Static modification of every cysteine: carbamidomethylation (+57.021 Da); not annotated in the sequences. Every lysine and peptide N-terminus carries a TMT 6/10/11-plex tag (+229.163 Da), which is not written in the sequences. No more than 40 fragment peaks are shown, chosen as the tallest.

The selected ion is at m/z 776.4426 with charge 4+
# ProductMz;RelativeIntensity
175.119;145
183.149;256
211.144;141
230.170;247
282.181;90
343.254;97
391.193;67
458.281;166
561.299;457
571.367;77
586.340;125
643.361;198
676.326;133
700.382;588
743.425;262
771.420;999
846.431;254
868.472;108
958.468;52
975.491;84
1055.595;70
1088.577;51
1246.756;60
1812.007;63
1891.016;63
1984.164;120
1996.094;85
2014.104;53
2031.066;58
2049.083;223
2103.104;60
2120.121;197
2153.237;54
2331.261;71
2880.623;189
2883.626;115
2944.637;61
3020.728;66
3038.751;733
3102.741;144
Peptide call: LLDQQLDQELVKRDEQLGM[Oxidation]K [about even]
Observed mass: 3101.741 Da
Identified fragments: 230.170 is tag ion, 3102.741 is p, 1984.164 is y(13)-64, 343.254 is b(1), 571.367 is b(3), 1055.595 is b(7), 2153.237 is b(14)

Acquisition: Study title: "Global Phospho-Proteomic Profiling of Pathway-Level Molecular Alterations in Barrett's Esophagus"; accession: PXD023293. The sample analysed here came from Homo sapiens. Conditions of this sample: material: esophageal biopsy; multiplexed: Barrett's esophagus, paired adjacent normal and non-Barrett's control biopsies. The digestion used trypsin. The measurements were made on Q Exactive HF-X. Processing: isotope clusters collapsed and converted to charge 1; other peaks left as measured.